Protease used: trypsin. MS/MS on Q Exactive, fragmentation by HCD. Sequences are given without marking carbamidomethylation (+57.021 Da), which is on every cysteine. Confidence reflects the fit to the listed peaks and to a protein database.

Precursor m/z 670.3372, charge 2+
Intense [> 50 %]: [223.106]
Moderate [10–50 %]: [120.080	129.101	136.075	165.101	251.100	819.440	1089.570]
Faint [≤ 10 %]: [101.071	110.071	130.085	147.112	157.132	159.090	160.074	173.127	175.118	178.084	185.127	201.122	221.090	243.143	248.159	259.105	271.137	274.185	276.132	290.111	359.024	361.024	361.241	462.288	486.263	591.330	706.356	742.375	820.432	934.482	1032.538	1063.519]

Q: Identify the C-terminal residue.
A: It is lysine (K).

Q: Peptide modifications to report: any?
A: No, none.

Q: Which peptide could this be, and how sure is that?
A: SYGGGVLDETLTK (99%)

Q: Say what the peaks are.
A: 147.112 = y1 | 248.159 = y2 | 361.241 = y3 | 462.288 = y4 | 591.330 = y5 | 706.356 = y6 | 819.440 = y7 | 1032.538 = y10 | 1089.570 = y11 | 251.100 = b2 | 129.101 = y1-H2O | 130.085 = y1-NH3 | 290.111 = b3-H2O | 223.106 = a2 | 221.090 = internal YG | 271.137 = internal GGGV | 136.075 = immonium Y

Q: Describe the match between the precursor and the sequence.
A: Compared with the calculated m/z (670.3406), the error amounts to -5.1 ppm.

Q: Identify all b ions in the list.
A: b2.

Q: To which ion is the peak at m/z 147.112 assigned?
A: Peak m/z 147.112 -> y1: the last residue (K), charge 1+.